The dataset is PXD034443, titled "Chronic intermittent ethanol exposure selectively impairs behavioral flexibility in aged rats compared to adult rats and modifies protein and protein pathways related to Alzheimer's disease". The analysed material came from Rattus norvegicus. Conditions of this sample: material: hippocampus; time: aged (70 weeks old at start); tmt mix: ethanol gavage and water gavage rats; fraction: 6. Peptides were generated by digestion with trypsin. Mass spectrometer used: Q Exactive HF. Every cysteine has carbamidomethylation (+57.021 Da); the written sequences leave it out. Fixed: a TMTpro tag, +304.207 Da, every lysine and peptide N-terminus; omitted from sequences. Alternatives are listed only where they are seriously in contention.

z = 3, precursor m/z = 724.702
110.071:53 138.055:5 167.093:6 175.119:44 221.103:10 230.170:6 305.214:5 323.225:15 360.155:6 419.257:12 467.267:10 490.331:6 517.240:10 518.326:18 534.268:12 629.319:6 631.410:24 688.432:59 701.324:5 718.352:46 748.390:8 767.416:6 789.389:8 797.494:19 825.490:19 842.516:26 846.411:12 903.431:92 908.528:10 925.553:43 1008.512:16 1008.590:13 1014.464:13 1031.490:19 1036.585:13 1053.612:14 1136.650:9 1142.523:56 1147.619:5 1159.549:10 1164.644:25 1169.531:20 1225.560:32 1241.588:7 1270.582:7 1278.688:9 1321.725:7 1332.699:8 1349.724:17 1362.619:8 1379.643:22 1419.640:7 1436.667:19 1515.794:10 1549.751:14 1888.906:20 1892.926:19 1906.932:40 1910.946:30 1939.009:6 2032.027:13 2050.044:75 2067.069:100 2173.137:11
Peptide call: NVLGHMQQGGNPTPFDR
Confidence: 75%
Runners-up: NVLGHMQGQGNPTPFDR (25%)
Two adjacent residues could be the other way round.
Precursor neutral mass: 2171.084 Da
Peak assignments (best match):
y8: 903.431
b4: 688.432
imm. H: 110.071
y1: 175.119
b3: 631.410
b5: 825.490
a5: 797.494
b2: 518.326
b1: 419.257
y7: 846.411
y4: 534.268
y4-NH3: 517.240
internal PFD: 360.155
a2: 490.331
intact tag: 305.214